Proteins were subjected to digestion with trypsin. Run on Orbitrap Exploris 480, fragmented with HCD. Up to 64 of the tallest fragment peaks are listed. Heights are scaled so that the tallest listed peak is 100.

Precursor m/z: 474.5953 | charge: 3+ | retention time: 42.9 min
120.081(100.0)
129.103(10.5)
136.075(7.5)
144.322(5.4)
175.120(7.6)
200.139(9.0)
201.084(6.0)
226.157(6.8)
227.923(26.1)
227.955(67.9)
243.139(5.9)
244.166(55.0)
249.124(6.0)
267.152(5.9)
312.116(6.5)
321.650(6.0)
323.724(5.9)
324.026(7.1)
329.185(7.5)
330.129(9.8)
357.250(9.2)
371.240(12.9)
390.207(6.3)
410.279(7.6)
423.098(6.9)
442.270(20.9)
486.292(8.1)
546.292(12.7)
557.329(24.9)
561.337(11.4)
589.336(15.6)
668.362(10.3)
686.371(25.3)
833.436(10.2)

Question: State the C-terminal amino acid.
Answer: Lysine (K)

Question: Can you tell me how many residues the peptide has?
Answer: Peptide length = 12 residues.

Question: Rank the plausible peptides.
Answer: AKEIFFEAELPK
Match probability: 0.99

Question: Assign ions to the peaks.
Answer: 120.081 imm F, 129.103 y1-H2O, 200.139 b2, 226.157 y2-H2O, 244.166 y2, 329.185 b3, 330.129 internal EAE, 357.250 y3, 442.270 b4, 486.292 y4, 557.329 y5, 561.337 a5, 589.336 b5, 668.362 y6-H2O, 686.371 y6, 833.436 y7

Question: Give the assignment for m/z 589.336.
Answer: m/z 589.336 corresponds to b5, i.e. the first 5 residues (AKEIF), charge 1+.

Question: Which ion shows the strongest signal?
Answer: m/z 120.081 is due to imm F, that is, the immonium ion of phenylalanine.

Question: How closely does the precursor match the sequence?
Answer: The deviation from the calculated m/z of 474.5940 is +2.7 ppm.